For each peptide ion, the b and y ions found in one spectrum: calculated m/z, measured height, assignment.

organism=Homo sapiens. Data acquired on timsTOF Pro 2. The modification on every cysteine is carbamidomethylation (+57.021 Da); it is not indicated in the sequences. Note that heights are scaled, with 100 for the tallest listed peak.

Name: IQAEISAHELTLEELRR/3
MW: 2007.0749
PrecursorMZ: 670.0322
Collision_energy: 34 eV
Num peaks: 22
313.187 13 b3
442.230 20 b4
444.304 36 y3
458.764 55 y7 2+
515.306 39 y8 2+
546.788 30 b10 2+
573.347 33 y4
579.828 51 y9 2+
642.346 52 b6
648.357 42 y10 2+
727.392 37 y12 2+
783.934 66 y13 2+
839.438 27 b15 2+
848.455 51 y14 2+
850.442 29 b8
883.973 100 y15 2+
948.003 13 y16 2+
1029.605 11 y8
1158.648 10 y9
1193.616 10 b11
1295.707 12 y10
1453.776 35 y12

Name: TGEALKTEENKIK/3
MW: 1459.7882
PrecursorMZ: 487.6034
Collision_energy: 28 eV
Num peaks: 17
260.197 31 y2
288.119 27 b3
359.156 48 b4
388.292 100 y3
431.237 37 y7 2+
495.285 72 y8 2+
502.335 58 y4
551.827 72 y9 2+
587.346 65 y10 2+
631.377 54 y5
651.867 51 y11 2+
680.378 84 y12 2+
701.383 37 b7
760.420 28 y6
861.468 51 y7
989.563 63 y8
1102.647 69 y9

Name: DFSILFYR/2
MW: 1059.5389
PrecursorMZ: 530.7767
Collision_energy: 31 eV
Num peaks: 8
263.103 59 b2
338.182 34 y2
350.135 97 b3
463.219 56 b4
485.251 64 y3
598.335 100 y4
798.451 18 y6
945.519 54 y7

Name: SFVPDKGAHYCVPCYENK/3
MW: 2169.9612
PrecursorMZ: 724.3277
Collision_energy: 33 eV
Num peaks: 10
235.108 33 b2
334.176 71 b3
553.262 33 y4
631.785 50 b11 2+
713.292 34 y5
810.345 100 y6
813.364 40 y13 2+
909.413 31 y7
919.403 30 y15 2+
968.938 31 y16 2+